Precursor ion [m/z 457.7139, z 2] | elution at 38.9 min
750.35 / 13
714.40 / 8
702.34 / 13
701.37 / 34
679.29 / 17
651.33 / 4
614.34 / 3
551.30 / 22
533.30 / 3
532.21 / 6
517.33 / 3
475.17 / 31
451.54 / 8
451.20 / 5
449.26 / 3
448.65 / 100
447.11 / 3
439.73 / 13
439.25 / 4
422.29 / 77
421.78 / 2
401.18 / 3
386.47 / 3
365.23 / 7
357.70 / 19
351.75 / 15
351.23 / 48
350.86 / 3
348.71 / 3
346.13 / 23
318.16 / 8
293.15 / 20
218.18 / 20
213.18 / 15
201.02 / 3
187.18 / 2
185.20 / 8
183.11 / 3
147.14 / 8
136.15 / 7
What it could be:
1. EAYEGFAK	99%
Modified residues: none
Intensity explained: 62%
Source protein: Formate/nitrite transporter (AB1Y20_003536, A0AB34J533)
Organism: Prymnesium parvum
Residues the ladder does not order: E1-A2
Annotated peaks: 136.15 Imm-Y, 147.14 y1, 183.11 b2-H2O, 201.02 b2, 218.18 y2, 346.13 b3-H2O, 357.70 y6++, 365.23 y3, 422.29 y4, 448.65 precursor-H2O++, 475.17 b4-H2O, 532.21 b5-H2O, 551.30 y5, 679.29 b6-H2O, 714.40 y6, 750.35 b7-H2O

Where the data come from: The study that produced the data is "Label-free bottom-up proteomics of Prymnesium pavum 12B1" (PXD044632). Species of origin: Prymnesium parvum. Conditions of this sample: strain: 12B1; material: lyophilized cell pellet; extract: tryptic peptides (urea/SDS lysate). Enzyme used for proteolysis: trypsin. The mass spectrometer used was Orbitrap Fusion, with CID as the fragmentation method. Fragments were measured at unit resolution, so match them within 0.5 m/z.